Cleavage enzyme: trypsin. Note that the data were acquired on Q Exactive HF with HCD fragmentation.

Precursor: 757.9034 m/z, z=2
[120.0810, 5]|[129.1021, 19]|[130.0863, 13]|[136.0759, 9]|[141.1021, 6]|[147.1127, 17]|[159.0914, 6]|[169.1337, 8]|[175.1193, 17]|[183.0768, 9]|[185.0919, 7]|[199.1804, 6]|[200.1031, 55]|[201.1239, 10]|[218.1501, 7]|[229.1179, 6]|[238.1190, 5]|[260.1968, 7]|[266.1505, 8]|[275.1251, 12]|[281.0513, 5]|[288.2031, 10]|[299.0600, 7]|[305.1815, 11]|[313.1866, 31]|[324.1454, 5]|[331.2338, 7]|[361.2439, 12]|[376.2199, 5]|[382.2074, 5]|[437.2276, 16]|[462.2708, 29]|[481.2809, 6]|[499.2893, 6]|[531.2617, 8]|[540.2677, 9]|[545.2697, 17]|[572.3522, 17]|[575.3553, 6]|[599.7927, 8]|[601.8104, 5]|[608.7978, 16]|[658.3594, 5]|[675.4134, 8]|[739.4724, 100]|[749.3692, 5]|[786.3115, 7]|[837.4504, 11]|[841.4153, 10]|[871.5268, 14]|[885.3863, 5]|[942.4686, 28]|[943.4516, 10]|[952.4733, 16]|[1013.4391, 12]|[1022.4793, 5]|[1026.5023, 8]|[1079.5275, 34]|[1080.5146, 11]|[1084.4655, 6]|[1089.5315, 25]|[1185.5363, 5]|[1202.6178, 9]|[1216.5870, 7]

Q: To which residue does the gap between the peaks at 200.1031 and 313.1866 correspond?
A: The difference is 113.0835, which corresponds to leucine or isoleucine (L/I), residue mass 113.0841.

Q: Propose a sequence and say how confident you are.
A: AQIIHDSFNLASAK
Reliability: 99%
Alternative assignments: none

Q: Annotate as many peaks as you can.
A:
| m/z | ion |
|---|---|
| 120.0810 | imm. F |
| 129.1021 | y1-H2O |
| 130.0863 | y1-NH3 |
| 147.1127 | y1 |
| 183.0768 | b2-NH3 |
| 200.1031 | b2 |
| 201.1239 | y2-NH3 |
| 218.1501 | y2 |
| 305.1815 | y3 |
| 313.1866 | b3 |
| 376.2199 | y4 |
| 545.2697 | y10^2 |
| 601.8104 | y11^2 |
| 658.3594 | y12^2 |
| 837.4504 | y8 |
| 952.4733 | y9 |
| 1026.5023 | b9 |
| 1089.5315 | y10 |
| 1202.6178 | y11 |

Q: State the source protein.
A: Aminopeptidase N (Anpep, P97449), residues 658 to 671.

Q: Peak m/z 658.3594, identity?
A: The peak at m/z 658.3594 comes from y12^2, that is, the last 12 residues (IIHDSFNLASAK), charge 2+.

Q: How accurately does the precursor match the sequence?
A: Calculated m/z 757.9017 implies an error of +2.2 ppm.